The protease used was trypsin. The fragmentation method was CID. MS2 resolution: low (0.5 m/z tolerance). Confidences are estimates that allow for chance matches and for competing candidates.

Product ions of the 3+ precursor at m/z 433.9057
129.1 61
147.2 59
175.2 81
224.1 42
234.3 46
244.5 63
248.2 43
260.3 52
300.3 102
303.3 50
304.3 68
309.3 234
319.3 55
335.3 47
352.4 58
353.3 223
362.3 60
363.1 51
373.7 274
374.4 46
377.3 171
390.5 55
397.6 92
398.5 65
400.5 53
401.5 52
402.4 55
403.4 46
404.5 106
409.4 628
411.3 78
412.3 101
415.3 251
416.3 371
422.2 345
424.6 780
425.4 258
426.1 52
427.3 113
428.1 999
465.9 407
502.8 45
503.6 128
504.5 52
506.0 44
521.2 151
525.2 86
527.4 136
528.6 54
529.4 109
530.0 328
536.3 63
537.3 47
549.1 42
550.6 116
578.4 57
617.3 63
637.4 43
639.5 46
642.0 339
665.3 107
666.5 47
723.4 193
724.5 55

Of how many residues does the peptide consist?
Its length is 11 residues.

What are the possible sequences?
QLQIAEENAKR
Confidence in the match: 0.99

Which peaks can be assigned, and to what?
y1 175.2
b2-18 224.1
y5-18^2 300.3
y2 303.3
y5^2 309.3
y6^2 373.7
y7^2 409.4
prec-18^3 428.1
y8^2 465.9
y9^2 530.0
y5 617.3
b6-18 665.3
b6-18 iso1 666.5

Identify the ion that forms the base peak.
The m/z 428.1 peak is prec-18^3, meaning the whole peptide after loss of water.

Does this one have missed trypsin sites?
1; cleavage was missed after K10.

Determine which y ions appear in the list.
y1, y2, y5, y6, y7, y8 and y9.

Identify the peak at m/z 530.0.
The identity of the m/z 530.0 peak is y9^2: the last 9 residues (QIAEENAKR), charge 2+.